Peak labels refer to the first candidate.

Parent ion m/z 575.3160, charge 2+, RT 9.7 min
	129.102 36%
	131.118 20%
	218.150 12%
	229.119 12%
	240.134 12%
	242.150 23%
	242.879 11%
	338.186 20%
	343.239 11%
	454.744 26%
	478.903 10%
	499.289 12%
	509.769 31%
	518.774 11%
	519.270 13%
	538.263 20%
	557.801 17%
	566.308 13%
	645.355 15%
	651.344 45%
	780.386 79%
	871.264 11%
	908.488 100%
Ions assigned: 242.150 = b2, 338.186 = y2, 454.744 = y7²⁺, 499.289 = b4, 509.769 = y8-H2O²⁺, 518.774 = y8²⁺, 519.270 = y8²⁺ iso1, 538.263 = y4, 566.308 = precursor-H2O²⁺, 651.344 = y5, 780.386 = y6, 908.488 = y7
Best hit: IQKELAEYR (prob. 0.99)
Error: -1.3 ppm; Backbone bonds with an ion: 6 of 8; Protein match: Chaperone protein ClpB (clpB, A0A4P9C3N4); Position in protein: 449-457; Protein's organism: Eubacterium maltosivorans; Stretches of unproven order: A6-E7, Y8-R9

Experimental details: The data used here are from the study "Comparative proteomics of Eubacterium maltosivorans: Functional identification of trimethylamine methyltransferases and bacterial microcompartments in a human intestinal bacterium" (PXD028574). Species sampled: Eubacterium maltosivorans. Conditions of this sample: material: cells; medium: basal medium with 2.5 g/L peptone and 2.5 g/L yeast extract; time: late exponential phase. Proteolytic enzyme: trypsin. MS/MS on Orbitrap Exploris 480, fragmentation by HCD.